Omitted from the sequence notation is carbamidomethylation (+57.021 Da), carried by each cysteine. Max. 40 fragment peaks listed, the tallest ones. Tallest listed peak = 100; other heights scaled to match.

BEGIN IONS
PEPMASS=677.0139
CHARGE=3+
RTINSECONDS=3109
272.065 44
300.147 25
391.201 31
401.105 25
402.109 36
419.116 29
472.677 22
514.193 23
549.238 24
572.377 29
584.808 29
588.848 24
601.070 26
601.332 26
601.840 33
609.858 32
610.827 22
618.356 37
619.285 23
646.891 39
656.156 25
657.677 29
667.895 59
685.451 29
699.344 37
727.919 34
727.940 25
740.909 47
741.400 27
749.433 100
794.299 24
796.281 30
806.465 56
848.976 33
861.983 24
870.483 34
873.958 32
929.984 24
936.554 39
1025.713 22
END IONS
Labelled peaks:
272.065,b2-H2O
401.105,b3-H2O
419.116,b3
514.193,b4-H2O
572.377,y5
609.858,y10-NH3 2+
618.356,y10 2+
667.895,y11 2+
685.451,y6
740.909,y12-NH3 2+
749.433,y12 2+
861.983,y14-NH3 2+
870.483,y14 2+
936.554,y8
Assignment: ECELYVQK[+43.0058]HNIQALLK
Confidence: probable
Next best: none
Modifications: carbamylation on K8
Calculated mass: 2028.0462 Da
Share of listed intensity explained: 42%
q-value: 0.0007
Observed mass: 2028.020 Da
Stretches of unproven order: E1-C2, Q7-K8, H9-N10, Q12-K16

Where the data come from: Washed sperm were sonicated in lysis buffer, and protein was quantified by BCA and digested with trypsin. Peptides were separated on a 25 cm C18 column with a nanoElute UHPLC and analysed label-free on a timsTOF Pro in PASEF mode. Enzyme used for proteolysis: trypsin. Spectrometer: timsTOF Pro.